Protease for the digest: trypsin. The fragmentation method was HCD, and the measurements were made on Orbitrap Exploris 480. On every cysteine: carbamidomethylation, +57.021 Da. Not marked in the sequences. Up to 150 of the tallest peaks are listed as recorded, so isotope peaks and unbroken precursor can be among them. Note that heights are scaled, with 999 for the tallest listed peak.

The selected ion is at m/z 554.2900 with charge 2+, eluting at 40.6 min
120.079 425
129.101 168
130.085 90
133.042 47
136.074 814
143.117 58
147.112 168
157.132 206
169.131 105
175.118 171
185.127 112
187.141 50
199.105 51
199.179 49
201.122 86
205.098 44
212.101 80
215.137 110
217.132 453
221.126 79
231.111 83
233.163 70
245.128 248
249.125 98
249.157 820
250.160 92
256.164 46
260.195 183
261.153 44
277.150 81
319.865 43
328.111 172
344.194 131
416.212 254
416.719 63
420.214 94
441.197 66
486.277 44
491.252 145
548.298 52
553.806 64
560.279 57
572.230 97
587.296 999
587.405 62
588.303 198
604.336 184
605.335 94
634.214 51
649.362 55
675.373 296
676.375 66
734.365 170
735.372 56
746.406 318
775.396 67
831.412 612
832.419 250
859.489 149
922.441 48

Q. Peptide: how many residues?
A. The peptide has 9 residues.

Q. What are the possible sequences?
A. YIPFPDDLK [98%]

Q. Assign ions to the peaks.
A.
120.08,Imm-F
129.10,y1-H2O
130.09,y1-NH3
136.07,Imm-Y
147.11,y1
217.13,internal-PF-CO
245.13,internal-PF
249.16,a2
250.16,a2 iso1
260.20,y2
277.15,b2
328.11,internal-PDD
416.21,y7(2+)
441.20,internal-PDDL
572.23,internal-PFPDD
587.30,y5
588.30,y5 iso1
734.37,y6
735.37,y6 iso1
831.41,y7
832.42,y7 iso1

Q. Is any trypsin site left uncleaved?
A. None present.

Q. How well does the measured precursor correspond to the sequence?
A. The m/z should be 554.2897 in theory, so the error is +0.6 ppm.

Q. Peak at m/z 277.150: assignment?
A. m/z 277.150 is b2: the first 2 residues (YI), charge 1+.

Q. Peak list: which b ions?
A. b2.